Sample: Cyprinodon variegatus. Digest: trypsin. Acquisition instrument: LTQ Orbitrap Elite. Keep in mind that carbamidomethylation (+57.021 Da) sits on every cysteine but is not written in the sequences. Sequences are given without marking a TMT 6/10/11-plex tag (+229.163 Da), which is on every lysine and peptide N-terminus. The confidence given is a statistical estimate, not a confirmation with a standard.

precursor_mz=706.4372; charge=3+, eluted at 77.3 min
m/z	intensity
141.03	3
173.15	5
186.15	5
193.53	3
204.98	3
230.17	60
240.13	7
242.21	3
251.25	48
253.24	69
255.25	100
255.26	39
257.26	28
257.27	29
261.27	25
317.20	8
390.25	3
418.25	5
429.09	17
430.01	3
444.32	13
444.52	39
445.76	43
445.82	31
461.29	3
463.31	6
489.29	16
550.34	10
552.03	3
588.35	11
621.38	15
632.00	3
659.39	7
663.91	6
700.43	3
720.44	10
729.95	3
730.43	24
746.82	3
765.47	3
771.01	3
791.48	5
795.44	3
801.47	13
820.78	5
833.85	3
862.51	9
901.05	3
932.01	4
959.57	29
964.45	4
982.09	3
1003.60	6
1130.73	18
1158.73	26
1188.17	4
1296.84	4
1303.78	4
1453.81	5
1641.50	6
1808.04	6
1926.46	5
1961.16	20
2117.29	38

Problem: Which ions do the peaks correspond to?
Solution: whole tag (230.17) | p (2117.29) | y8 (959.57) | b8 (1158.73) | b6 (730.43) | a8 (1130.73) | b3 (489.29) | y4 (621.38) | b7 (801.47) | b4 (588.35) | y5 (720.44) | y3 (550.34) | y7 (862.51) | b1 (317.20) | internal PAA (240.13) | b5 (659.39) | b10(2+) (663.91) | y2 (463.31) | y6 (791.48) | b2 (418.25) | y15(2+) (901.05) | p-18(3+) (700.43) | y11(2+) (729.95) | a2 (390.25) | a3 (461.29) | y12(2+) (765.47)

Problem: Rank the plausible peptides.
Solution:
  STAVAAAKPAAVASSK, firm, 99%